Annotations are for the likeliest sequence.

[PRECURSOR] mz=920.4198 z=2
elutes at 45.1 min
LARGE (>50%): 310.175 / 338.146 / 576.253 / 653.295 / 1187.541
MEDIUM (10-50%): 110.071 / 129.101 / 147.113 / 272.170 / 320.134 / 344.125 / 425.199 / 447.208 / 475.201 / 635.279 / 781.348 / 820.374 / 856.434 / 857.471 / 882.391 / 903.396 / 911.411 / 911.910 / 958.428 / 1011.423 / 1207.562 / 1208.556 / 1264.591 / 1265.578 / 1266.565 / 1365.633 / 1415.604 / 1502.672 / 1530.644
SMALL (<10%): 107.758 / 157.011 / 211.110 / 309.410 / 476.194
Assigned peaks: 147.113 = y1; 310.175 = y2; 425.199 = y3; 653.295 = y5; 781.348 = y7; 882.391 = y8; 1207.562 = y11; 1264.591 = y12; 1365.633 = y13; 1502.672 = y14; 820.374 = y15²⁺; 338.146 = b3; 475.201 = b4; 576.253 = b5; 958.428 = b9; 1187.541 = b12; 1530.644 = b15; 129.101 = y1-H2O; 635.279 = y5-H2O; 320.134 = b3-H2O; 1266.565 = b13-H2O; 447.208 = a4; 911.411 = p-H2O²⁺; 911.910 = p-NH3²⁺; 344.125 = internal PMD; 110.071 = Imm-H; 1208.556 = y11 isotope
Possible sequences:
  AEHHTGPVETGAPMDYK | almost certain, 99%
Modifications: none
Calculated monoisotopic mass: 1838.8257 Da
Precursor mass error: -0.4 ppm
Matched intensity: 81%
Bonds covered: 11 of 16
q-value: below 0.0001
Observed mass: 1838.825 Da

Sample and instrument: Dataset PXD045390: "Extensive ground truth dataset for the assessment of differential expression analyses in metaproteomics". Digestion enzyme: trypsin. Mass spectrometer Orbitrap Exploris 480, fragmentation HCD.